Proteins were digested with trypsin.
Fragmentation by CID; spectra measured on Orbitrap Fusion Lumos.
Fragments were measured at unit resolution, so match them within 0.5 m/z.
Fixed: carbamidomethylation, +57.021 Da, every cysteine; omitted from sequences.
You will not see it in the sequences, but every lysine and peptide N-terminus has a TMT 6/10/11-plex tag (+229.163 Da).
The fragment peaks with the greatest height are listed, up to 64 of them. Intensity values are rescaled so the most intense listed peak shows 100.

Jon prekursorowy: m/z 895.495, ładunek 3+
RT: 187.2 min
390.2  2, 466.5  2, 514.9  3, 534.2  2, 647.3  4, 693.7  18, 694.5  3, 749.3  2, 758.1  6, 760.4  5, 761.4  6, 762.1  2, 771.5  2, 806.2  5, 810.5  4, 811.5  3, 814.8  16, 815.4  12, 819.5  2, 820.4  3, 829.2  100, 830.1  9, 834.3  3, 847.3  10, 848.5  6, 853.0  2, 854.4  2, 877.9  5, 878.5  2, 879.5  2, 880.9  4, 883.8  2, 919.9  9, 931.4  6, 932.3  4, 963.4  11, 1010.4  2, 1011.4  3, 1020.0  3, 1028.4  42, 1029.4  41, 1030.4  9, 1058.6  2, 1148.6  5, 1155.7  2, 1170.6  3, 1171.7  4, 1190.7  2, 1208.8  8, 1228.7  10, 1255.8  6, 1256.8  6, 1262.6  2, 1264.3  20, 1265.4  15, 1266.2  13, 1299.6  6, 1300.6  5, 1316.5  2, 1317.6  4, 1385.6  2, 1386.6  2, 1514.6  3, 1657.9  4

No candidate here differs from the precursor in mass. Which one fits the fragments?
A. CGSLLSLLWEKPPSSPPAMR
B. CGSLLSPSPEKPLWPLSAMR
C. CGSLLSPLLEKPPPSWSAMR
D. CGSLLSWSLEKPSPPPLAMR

Option C, CGSLLSPLLEKPPPSWSAMR.

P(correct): 99%
Fragment annotation:
390.2  b1
534.2  b3
647.3  b4
693.7  y10 2+
758.1  y11 2+
760.4  b5
814.8  y12 2+
829.2  b11 2+
834.3  y7
847.3  b6
848.5  b6 M+1
919.9  y14 2+
931.4  y8
932.3  y8 M+1
963.4  y15 2+
1028.4  y9
1170.6  b9
1255.8  b19 2+
1299.6  b10
1300.6  b10 M+1
1385.6  y10
1386.6  y10 M+1
1514.6  y11